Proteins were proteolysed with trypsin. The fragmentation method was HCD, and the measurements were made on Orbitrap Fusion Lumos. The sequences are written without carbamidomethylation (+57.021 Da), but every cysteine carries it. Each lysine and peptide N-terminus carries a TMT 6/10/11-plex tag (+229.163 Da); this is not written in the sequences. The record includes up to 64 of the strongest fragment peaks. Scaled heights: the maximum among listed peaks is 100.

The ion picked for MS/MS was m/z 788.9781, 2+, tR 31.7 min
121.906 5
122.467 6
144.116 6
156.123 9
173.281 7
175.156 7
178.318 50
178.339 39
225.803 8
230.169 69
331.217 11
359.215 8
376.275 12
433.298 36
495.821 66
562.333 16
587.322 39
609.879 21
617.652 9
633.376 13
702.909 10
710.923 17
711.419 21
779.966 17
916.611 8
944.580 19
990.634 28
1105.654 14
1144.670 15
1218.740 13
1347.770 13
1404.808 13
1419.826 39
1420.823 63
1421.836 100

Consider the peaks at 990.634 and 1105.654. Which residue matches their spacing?
The gap is 115.020, which matches aspartate (D), residue mass 115.027.

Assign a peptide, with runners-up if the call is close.
* EIDKAEGK (prob. 0.99)

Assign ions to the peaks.
376.28,y1
433.30,y2
562.33,y3
633.38,y4
990.63,y5
495.82,y5++
1105.65,y6
1218.74,y7
609.88,y7++
359.22,b1
587.32,b3
944.58,b4
1144.67,b6
331.22,a1
779.97,prec-H2O++
230.17,whole tag

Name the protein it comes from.
Splicing factor 3A subunit 2 (SF3A2, Q15428), residues 187 to 194.

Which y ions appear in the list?
y1, y2, y3, y4, y5, y6 and y7.

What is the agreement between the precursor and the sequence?
We calculate m/z 788.9793, so the error is -1.5 ppm.